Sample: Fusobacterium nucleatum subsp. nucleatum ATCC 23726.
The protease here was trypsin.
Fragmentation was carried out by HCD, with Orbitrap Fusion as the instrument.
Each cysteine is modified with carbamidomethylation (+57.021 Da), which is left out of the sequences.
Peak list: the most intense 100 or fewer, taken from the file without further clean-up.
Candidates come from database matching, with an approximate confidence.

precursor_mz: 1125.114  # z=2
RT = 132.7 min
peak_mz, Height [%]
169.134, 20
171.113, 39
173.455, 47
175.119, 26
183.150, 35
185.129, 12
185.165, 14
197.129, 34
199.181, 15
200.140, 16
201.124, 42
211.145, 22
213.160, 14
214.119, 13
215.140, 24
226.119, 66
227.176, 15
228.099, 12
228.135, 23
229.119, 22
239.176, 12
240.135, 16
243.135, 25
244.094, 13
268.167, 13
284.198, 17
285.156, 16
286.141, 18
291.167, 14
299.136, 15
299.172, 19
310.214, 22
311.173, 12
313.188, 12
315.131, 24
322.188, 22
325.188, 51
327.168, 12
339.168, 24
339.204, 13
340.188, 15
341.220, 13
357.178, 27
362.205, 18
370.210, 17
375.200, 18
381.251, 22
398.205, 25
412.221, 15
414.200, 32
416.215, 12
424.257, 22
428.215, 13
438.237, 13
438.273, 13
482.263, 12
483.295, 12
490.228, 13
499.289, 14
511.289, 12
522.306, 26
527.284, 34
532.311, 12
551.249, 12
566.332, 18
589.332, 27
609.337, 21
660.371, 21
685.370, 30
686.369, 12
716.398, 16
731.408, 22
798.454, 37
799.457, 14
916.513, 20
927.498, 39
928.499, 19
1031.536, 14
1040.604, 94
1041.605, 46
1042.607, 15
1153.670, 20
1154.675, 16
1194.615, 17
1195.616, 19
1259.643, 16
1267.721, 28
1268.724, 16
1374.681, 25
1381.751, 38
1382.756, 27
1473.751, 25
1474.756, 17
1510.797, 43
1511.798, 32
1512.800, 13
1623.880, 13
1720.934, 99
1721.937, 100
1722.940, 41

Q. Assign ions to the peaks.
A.
175.119	y(1)
322.188	y(2)
522.306	y(4)
685.370	y(5)
798.454	y(6)
927.498	y(7)
1153.670	y(9)
1267.721	y(10)
1381.751	y(11)
1510.797	y(12)
1623.880	y(13)
1720.934	y(14)
171.113	b(2)
284.198	b(3)
511.289	b(6)-H2O
340.188	int PIE
341.220	int NLL
686.369	y(5) isotope
799.457	y(6) isotope
928.499	y(7) isotope
1154.675	y(9) isotope
1268.724	y(10) isotope
1382.756	y(11) isotope
1511.798	y(12) isotope
1512.800	y(12) 2nd isotope
1721.937	y(14) isotope
1722.940	y(14) 2nd isotope

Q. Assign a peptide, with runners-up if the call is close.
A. VALSGTPIENNLLELYSLFR
Match confidence: 99%
Probably mixed in: ELNFCIVDEVDSILIDEAR (2+), giving b(2) 243.135, b(3) 357.178, y(3) 375.200, y(4) 490.228, y(6) 716.398, y(8) 916.513, y(9) 1031.536, y(12) 1374.681, y(13) 1473.751